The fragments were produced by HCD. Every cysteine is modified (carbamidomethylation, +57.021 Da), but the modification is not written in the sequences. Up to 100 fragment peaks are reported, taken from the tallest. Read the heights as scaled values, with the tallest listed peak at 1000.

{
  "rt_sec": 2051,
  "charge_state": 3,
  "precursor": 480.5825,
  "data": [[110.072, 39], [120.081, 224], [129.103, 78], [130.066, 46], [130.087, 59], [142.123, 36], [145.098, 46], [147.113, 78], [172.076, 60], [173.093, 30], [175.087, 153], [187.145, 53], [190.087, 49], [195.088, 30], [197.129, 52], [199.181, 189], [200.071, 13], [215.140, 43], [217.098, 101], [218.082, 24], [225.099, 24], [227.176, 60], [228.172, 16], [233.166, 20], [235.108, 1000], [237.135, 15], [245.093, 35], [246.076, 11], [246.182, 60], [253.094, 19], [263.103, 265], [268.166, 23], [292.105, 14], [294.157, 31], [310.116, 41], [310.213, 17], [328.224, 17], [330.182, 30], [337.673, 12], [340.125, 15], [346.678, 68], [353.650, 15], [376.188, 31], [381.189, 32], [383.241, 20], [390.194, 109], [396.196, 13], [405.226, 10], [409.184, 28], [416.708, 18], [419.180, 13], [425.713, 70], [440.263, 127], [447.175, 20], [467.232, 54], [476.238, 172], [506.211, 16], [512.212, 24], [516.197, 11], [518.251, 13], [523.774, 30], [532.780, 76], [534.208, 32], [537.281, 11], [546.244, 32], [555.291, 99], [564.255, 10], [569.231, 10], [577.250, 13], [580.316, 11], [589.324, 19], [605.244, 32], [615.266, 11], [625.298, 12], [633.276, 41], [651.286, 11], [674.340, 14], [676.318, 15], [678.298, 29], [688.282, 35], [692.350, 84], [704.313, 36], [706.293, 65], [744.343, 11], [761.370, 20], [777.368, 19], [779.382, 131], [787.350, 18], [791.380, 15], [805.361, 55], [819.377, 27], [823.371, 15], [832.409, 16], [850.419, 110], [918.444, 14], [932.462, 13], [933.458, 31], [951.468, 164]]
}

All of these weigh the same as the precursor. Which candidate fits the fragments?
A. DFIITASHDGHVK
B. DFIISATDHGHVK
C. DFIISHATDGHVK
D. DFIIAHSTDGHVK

A
Matched ions (b and y): 17 for A, 12 for B, 11 for C and 11 for D.

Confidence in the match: 99%
Labelled peaks: 147.113 y1; 246.182 y2; 383.241 y3; 440.263 y4; 555.291 y5; 692.350 y6; 346.678 y6^2+; 779.382 y7; 390.194 y7^2+; 850.419 y8; 425.713 y8^2+; 951.468 y9; 476.238 y9^2+; 532.780 y10^2+; 589.324 y11^2+; 263.103 b2; 376.188 b3; 129.103 y1-H2O; 130.087 y1-NH3; 228.172 y2-H2O; 537.281 y5-H2O; 674.340 y6-H2O; 337.673 y6-H2O^2+; 761.370 y7-H2O; 381.189 y7-H2O^2+; 832.409 y8-H2O; 416.708 y8-H2O^2+; 933.458 y9-H2O; 467.232 y9-H2O^2+; 523.774 y10-H2O^2+; 580.316 y11-H2O^2+; 245.093 b2-H2O; 235.108 a2; 145.098 TA-CO internal; 173.093 TA internal; 187.145 IT-CO internal; 195.088 GH internal; 197.129 IT-H2O internal; 199.181 II-CO internal; 215.140 IT internal; 225.099 SH internal; 227.176 II internal; 237.135 HV internal; 253.094 HD internal; 294.157 GHV internal; 310.116 HDG internal; 310.213 IIT-H2O internal; 328.224 IIT internal; 340.125 SHD internal; 409.184 DGHV internal; 447.175 HDGH internal; 110.072 immonium H; 120.081 immonium F